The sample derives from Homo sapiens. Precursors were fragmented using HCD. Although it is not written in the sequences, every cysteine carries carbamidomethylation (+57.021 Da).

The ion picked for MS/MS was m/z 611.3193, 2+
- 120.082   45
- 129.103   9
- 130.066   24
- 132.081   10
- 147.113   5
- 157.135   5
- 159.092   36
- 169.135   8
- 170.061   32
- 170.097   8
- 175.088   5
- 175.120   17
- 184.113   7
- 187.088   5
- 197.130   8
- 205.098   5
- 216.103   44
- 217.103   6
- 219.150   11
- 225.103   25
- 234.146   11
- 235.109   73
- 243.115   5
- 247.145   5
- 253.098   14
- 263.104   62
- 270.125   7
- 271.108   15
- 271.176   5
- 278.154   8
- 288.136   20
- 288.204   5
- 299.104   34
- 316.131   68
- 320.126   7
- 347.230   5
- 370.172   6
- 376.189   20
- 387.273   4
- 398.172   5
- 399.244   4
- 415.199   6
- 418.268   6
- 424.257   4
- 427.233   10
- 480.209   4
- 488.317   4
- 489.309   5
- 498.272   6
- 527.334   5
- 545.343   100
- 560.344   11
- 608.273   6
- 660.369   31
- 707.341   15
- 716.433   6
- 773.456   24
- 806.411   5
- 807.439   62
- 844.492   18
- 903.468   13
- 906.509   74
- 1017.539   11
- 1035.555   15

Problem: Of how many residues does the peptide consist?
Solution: It contains 10 residues.

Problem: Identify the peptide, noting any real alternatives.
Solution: WEVFDGTVIR (confidence 99%)

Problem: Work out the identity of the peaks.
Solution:
- 175.120: y1 +R
- 288.204: y2 +I
- 387.273: y3 +V
- 488.317: y4 +T
- 545.343: y5 +G
- 660.369: y6 +D
- 807.439: y7 +F
- 906.509: y8 +V
- 1035.555: y9 +E
- 316.131: b2 +WE
- 415.199: b3 +V
- 271.176: y2-NH3
- 527.334: y5-H2O
- 1017.539: y9-H2O
- 288.136: a2
- 219.150: internal VF-CO
- 235.109: internal FD-CO
- 247.145: internal VF
- 263.104: internal FD
- 320.126: internal FDG
- 376.189: internal EVF
- 120.082: imm. F
- 159.092: imm. W

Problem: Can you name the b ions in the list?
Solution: b2 and b3.

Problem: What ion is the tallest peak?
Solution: It is y5 at m/z 545.343: the last 5 residues (GTVIR), charge 1+.